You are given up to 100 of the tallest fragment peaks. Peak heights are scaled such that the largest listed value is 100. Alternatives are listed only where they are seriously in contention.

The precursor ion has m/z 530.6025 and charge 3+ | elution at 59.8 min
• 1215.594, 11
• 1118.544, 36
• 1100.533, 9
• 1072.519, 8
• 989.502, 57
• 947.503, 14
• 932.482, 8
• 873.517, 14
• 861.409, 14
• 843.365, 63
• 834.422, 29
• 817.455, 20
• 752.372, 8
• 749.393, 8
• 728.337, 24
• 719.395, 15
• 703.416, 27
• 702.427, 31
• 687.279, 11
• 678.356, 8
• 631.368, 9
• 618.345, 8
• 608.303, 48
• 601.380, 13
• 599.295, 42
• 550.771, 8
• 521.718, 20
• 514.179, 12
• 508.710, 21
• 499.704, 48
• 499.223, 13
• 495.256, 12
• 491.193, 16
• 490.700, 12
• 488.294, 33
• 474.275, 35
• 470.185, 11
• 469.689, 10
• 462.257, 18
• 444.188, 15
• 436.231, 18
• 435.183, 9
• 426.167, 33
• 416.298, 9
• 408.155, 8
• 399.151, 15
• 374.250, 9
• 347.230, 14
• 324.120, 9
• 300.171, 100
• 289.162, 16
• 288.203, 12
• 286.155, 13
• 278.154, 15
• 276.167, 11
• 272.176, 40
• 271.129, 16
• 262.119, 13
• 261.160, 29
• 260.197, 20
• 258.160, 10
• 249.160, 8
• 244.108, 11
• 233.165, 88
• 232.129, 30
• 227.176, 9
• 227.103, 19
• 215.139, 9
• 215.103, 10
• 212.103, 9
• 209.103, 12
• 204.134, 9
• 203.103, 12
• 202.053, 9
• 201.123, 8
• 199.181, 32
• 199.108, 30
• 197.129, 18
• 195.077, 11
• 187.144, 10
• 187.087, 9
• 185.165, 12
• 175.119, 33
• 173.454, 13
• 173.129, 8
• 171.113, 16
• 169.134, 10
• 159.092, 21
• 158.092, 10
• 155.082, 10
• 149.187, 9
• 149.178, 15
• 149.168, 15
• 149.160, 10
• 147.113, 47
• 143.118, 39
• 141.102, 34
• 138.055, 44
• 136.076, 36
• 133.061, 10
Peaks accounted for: {"y1+": 147.113, "a2+": 233.165, "b2+": 261.160, "y3+": 374.250, "int PEGD": 399.151, "y4+": 488.294, "y9++": 495.256, "int PEGDD": 514.179, "y10-H2O++": 550.771, "y11-H2O++": 599.295, "y5+": 601.380, "y11++": 608.303, "y6+": 702.427, "y7+": 817.455, "y8+": 932.482, "y9+": 989.502, "y10-H2O+": 1100.533, "y10+": 1118.544, "y11+": 1215.594}
ID: LFNPEGDDTLNARK, confident, 99%
Intensity explained: 27%
Measured neutral mass: 1588.786 Da
Residues whose order the peaks leave open: L1-F2, A12-R13
Probable co-eluting peptide: AM[Oxidation]DEYFGGR (2+, m/z 531.22): y1+ 175.119, y3+ 289.162, y4+ 436.231, y6+ 728.337, y7+ 843.365

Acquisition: The sample is from Fusobacterium nucleatum subsp. nucleatum ATCC 23726. Conditions of this sample: strain: ATCC 23726; material: cells; genome: NZ_CP028109.1. Digested with trypsin. MS instrument: Orbitrap Fusion | fragmentation: HCD.